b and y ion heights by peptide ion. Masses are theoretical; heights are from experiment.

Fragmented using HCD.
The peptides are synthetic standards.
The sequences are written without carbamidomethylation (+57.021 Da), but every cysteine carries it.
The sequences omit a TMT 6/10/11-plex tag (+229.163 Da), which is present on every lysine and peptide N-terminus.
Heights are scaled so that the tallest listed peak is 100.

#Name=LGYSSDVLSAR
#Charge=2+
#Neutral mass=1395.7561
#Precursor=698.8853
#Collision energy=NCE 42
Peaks
175.119 = 79 "y(1)+"
246.156 = 15 "y(2)+"
333.188 = 12 "y(3)+"
343.254 = 30 "b(1)+"
400.276 = 30 "b(2)+"
417.719 = 2 "y(8)++"
446.272 = 11 "y(4)+"
545.341 = 84 "y(5)+"
563.339 = 22 "b(3)+"
650.371 = 10 "b(4)+"
660.367 = 4 "y(6)+"
737.403 = 7 "b(5)+"
747.400 = 5 "y(7)+"
834.432 = 12 "y(8)+"
852.430 = 100 "b(6)+"
951.498 = 18 "b(7)+"
997.495 = 4 "y(9)+"
1054.516 = 17 "y(10)+"
1064.583 = 5 "b(8)+"
1151.615 = 2 "b(9)+"

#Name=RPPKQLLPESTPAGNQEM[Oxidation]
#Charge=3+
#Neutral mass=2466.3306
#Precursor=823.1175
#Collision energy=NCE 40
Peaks
166.053 = 69 "y(1)+"
193.639 = 2 "b(1)++"
295.096 = 9 "y(2)+"
386.271 = 53 "b(1)+"
469.321 = 6 "b(4)++"
533.350 = 33 "b(5)++"
580.377 = 5 "b(3)+"
589.892 = 72 "b(6)++"
646.434 = 100 "b(7)++"
694.961 = 7 "b(8)++"
759.482 = 58 "b(9)++"
762.309 = 2 "y(7)+"
802.998 = 41 "b(10)++"
853.522 = 25 "b(11)++"
902.048 = 3 "b(12)++"
937.567 = 8 "b(13)++"
966.078 = 6 "b(14)++"
1023.099 = 8 "b(15)++"
1065.693 = 2 "b(5)+"
1178.777 = 3 "b(6)+"
1291.861 = 12 "b(7)+"

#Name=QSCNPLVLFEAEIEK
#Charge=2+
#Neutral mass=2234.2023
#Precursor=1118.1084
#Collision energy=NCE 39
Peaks
358.229 = 50 "b(1)+"
376.276 = 57 "y(1)+"
445.261 = 24 "b(2)+"
505.318 = 36 "y(2)+"
605.291 = 30 "b(3)+"
618.402 = 29 "y(3)+"
719.334 = 100 "b(4)+"
747.445 = 14 "y(4)+"
816.387 = 24 "b(5)+"
818.482 = 23 "y(5)+"
929.471 = 54 "b(6)+"
947.525 = 14 "y(6)+"
1028.540 = 40 "b(7)+"
1094.593 = 19 "y(7)+"
1141.624 = 16 "b(8)+"
1207.677 = 20 "y(8)+"
1288.692 = 6 "b(9)+"
1306.746 = 7 "y(9)+"
1417.735 = 5 "b(10)+"
1419.830 = 2 "y(10)+"
1488.772 = 2 "b(11)+"
1516.882 = 7 "y(11)+"
1617.814 = 2 "b(12)+"
1630.925 = 1 "y(12)+"

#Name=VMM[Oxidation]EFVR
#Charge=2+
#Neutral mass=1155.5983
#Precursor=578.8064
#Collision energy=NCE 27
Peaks
175.119 = 100 "y(1)+"
329.239 = 40 "b(1)+"
421.256 = 40 "y(3)+"
736.357 = 40 "b(4)+"
883.426 = 20 "b(5)+"

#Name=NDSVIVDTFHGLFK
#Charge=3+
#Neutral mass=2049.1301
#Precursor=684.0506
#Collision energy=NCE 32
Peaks
376.276 = 61 "y(1)+"
415.758 = 63 "y(5)++"
459.240 = 12 "b(2)+"
489.292 = 5 "y(6)++"
523.344 = 37 "y(2)+"
539.816 = 26 "y(7)++"
546.272 = 4 "b(3)+"
597.329 = 5 "y(8)++"
636.428 = 30 "y(3)+"
645.341 = 27 "b(4)+"
646.864 = 9 "y(9)++"
679.351 = 24 "b(10)++"
693.450 = 100 "y(4)+"
707.862 = 41 "b(11)++"
758.425 = 34 "b(5)+"
764.404 = 13 "b(12)++"
796.456 = 10 "y(12)++"
830.509 = 30 "y(5)+"
857.493 = 8 "b(6)+"
972.520 = 28 "b(7)+"
977.577 = 5 "y(6)+"
1073.568 = 17 "b(8)+"
1193.652 = 9 "y(8)+"
1220.636 = 24 "b(9)+"

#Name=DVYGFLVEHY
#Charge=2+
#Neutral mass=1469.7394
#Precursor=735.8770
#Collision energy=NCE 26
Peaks
319.140 = 99 "y(2)+"
345.197 = 6 "b(1)+"
444.266 = 8 "b(2)+"
448.183 = 35 "y(3)+"
547.251 = 11 "y(4)+"
607.329 = 8 "b(3)+"
645.340 = 97 "b(9)++"
660.335 = 5 "y(5)+"
664.350 = 11 "b(4)+"
807.404 = 2 "y(6)+"
811.419 = 38 "b(5)+"
864.425 = 2 "y(7)+"
924.503 = 53 "b(6)+"
1023.571 = 48 "b(7)+"
1027.488 = 2 "y(8)+"
1126.557 = 2 "y(9)+"
1152.614 = 100 "b(8)+"